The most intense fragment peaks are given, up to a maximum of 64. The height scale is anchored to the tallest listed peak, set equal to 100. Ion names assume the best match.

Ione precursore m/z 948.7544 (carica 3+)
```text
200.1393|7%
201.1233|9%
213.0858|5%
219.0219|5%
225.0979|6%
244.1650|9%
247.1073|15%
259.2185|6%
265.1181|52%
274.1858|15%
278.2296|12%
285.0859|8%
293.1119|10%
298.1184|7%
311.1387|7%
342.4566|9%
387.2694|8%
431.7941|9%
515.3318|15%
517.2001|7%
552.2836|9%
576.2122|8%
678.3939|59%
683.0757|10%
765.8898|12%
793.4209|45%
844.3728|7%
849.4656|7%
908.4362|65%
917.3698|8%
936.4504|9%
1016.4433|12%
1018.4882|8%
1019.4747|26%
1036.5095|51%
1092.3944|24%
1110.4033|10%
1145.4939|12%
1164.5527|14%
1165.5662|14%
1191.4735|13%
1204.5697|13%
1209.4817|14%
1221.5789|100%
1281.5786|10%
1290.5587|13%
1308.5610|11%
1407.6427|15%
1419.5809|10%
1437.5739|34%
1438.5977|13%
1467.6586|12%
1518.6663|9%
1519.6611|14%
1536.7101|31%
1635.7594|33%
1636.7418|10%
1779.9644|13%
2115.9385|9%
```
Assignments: 274.1858 is y2; 387.2694 is y3; 515.3318 is y4; 678.3939 is y5; 793.4209 is y6; 908.4362 is y7; 1036.5095 is y8; 1164.5527 is y9; 1221.5789 is y10; 1407.6427 is y11; 1536.7101 is y12; 1635.7594 is y13; 936.4504 is y15^2; 293.1119 is b2; 1110.4033 is b8; 1209.4817 is b9; 1308.5610 is b10; 1437.5739 is b11; 1018.4882 is y8-H2O; 1019.4747 is y8-NH3; 1204.5697 is y10-NH3; 1518.6663 is y12-H2O; 1519.6611 is y12-NH3; 576.2122 is b4-H2O; 1092.3944 is b8-H2O; 1191.4735 is b9-H2O; 1290.5587 is b10-H2O; 1419.5809 is b11-H2O; 265.1181 is a2; 225.0979 is int(SH); 517.2001 is int(YESH); 1165.5662 is y9 iso1
Hits: {"EYWDYESHVVEWGQQDDYQIVR": 0.99}
PTMs: none
Formula: C129H174N32O42
Monoisotopic mass: 2843.2463 Da
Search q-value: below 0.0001
Source protein: non-specific serine/threonine protein kinase (MEDL_64038, A0A8S3VCH1)
Residues: 20-41
Species: Mytilus edulis
Observed mass: 2843.241 Da
Order taken from the database: E1-Y2, W3-S7, V21-R22

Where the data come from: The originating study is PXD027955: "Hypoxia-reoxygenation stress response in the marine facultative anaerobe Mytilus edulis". Derived from Mytilus edulis. Digestion protease: trypsin. The experiment used Q Exactive as its mass spectrometer.